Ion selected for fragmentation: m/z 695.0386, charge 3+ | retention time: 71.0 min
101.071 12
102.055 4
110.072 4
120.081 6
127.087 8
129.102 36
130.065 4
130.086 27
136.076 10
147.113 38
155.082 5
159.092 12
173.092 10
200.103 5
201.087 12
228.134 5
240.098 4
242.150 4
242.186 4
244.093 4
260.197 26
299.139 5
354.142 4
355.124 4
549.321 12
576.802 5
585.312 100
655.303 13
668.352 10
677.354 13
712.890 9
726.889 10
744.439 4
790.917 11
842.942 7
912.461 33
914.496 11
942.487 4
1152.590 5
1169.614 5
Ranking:
1. [+57.0215]-RLIGRTWNDPSVQQDIK (outside chance, 30%)
Peak annotations: 101.071 imm. Q | 129.102 y1-H2O | 130.086 y1-NH3 | 147.113 y1 | 159.092 imm. W | 228.134 internal-VQ | 242.186 y2-H2O | 244.093 internal-QD | 260.197 y2 | 576.802 b9-NH3^2+ | 585.312 b9^2+ | 655.303 internal-PSVQQD | 668.352 b11-H2O^2+ | 677.354 b11^2+ | 726.889 b12^2+ | 790.917 b13^2+ | 912.461 b15^2+ | 914.496 y8 | 1152.590 b9-NH3 | 1169.614 b9

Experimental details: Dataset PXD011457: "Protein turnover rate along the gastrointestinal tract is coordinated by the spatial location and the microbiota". Sample species: Mus musculus. The sample: fraction: SAX fraction pH 11. Peptides were produced with trypsin as the protease. Fragment ions were generated by HCD.